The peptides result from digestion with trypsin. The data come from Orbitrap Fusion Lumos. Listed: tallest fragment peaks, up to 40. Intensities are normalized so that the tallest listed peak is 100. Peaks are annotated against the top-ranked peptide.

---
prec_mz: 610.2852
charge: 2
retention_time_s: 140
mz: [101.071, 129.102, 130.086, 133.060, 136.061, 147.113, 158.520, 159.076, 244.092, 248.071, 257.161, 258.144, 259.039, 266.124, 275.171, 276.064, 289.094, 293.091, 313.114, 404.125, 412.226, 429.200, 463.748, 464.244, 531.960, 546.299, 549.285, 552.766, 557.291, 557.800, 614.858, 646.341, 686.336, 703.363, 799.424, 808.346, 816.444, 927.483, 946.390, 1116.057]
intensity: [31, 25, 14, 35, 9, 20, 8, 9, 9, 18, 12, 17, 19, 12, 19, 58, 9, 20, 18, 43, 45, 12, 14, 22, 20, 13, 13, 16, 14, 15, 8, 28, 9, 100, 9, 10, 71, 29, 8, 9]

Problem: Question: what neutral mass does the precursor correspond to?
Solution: Mass (neutral) 1218.556 Da, computed as (m/z − 1.00728) × 2.

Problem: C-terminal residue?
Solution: Lysine, written K.

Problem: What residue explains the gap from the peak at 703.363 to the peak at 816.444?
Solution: Gap: 113.081 | Match: leucine or isoleucine (L/I) | Residue mass: 113.084

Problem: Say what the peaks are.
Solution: immonium Q at 101.071, y1-18 at 129.102, y1-17 at 130.086, y1 at 147.113, a2 at 248.071, y2-18 at 257.161, y2-17 at 258.144, int(HQ) at 266.124, y2 at 275.171, b2 at 276.064, int(C(cam)Q) at 289.094, b3 at 404.125, y3 at 412.226, int(GPHH) at 429.200, y8-17^2+ at 464.244, y4 at 549.285, y9^2+ at 552.766, y5 at 646.341, y6-17 at 686.336, y6 at 703.363, y7-17 at 799.424, b7 at 808.346, y7 at 816.444, y8-17 at 927.483

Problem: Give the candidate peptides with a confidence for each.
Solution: DC(cam)QLGPHHQK
Certainty: 0.99

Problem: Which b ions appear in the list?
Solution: b2, b3 and b7.

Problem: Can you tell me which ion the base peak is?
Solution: The peak at m/z 703.363 is y6: the last 6 residues (GPHHQK), charge 1+.